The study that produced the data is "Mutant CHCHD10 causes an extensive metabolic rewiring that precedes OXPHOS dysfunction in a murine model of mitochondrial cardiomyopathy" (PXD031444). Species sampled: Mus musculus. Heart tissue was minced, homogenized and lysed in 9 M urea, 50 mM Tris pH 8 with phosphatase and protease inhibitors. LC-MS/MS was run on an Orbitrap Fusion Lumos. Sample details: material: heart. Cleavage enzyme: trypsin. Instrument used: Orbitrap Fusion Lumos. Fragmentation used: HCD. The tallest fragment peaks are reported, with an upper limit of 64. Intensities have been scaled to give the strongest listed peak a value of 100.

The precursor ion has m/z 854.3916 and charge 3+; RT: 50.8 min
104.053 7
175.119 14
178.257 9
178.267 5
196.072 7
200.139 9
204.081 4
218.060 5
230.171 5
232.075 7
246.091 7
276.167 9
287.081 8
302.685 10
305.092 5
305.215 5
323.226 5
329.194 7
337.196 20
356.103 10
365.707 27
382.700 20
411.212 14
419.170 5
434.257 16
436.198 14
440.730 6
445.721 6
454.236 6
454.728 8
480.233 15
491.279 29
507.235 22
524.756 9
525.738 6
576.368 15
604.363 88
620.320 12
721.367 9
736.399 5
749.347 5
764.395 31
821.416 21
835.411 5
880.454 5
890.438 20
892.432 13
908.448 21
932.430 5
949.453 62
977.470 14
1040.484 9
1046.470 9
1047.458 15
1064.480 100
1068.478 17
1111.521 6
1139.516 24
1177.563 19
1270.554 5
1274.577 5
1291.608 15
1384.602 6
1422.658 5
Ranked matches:
#1 (+304.21)-EGIC(+57.02)GSC(+57.02)AMNIN(+0.98)GGNTLAC(+57.02)TR - very high
PTMs: a TMTpro tag on the N-terminus, carbamidomethylation on C4, carbamidomethylation on C7, deamidation on N12 and carbamidomethylation on C19
Theoretical neutral mass: 2560.1463 Da
Error: +2.6 ppm
Protein: Succinate dehydrogenase [ubiquinone] iron-sulfur subunit, mitochondrial (Sdhb, Q9CQA3)
Protein's organism: Mus musculus
Peak annotations: 175.119 is y1 | 276.167 is y2 | 436.198 is y3 | 507.235 is y4 | 620.320 is y5 | 721.367 is y6 | 835.411 is y7 | 892.432 is y8 | 949.453 is y9 | 1064.480 is y10 | 1177.563 is y11 | 1291.608 is y12 | 1422.658 is y13 | 434.257 is b1 | 491.279 is b2 | 604.363 is b3 | 764.395 is b4 | 821.416 is b5 | 908.448 is b6 | 1068.478 is b7 | 1139.516 is b8 | 1270.554 is b9 | 1384.602 is b10 | 419.170 is y3-NH3 | 932.430 is y9-NH3 | 1046.470 is y10-H2O | 1047.458 is y10-NH3 | 1274.577 is y12-NH3 | 890.438 is b6-H2O | 576.368 is a3 | 736.399 is a4 | 880.454 is a6 | 1040.484 is a7 | 1111.521 is a8 | 204.081 is internal C(+57.02)A-CO | 218.060 is internal C(+57.02)G | 232.075 is internal C(+57.02)A | 246.091 is internal MN | 287.081 is internal C(+57.02)GS-H2O | 305.092 is internal C(+57.02)GS | 104.053 is imm M | 305.215 is whole tag